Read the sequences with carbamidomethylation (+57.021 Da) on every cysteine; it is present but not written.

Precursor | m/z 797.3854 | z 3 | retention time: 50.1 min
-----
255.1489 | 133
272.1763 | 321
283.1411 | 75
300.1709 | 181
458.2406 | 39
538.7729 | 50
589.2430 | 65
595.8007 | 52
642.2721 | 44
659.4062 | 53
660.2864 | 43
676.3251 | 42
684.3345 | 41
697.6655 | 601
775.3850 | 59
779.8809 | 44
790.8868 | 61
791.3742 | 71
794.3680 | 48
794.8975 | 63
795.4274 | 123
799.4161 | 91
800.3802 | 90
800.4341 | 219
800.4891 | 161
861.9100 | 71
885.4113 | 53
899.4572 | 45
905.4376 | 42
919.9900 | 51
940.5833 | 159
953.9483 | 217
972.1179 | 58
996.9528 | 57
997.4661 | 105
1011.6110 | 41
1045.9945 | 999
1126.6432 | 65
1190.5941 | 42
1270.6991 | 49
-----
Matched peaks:
- a2, 272.1763
- b2, 300.1709
- y6, 684.3345
- y19+++, 697.6655
- parent-H2O+++, 791.3742
- y15++, 861.9100
- y16++, 905.4376
- y17++, 953.9483
- y18++, 997.4661
- y19++, 1045.9945
ID: WLPSPSPLSHQFEAESFTSSR
Certainty: high, 90%
Not ruled out: nothing close
PTMs: none
Share of listed intensity explained: 55%
Backbone bonds with an ion: 6 of 20
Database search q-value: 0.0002
Observed mass: 2389.134 Da

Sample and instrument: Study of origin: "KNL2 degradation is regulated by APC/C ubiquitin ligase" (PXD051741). Species of origin: Arabidopsis thaliana. Sample conditions: extract: IgG bead affinity purification, in-gel tryptic digest. Proteolysis: trypsin. MS used: maXis.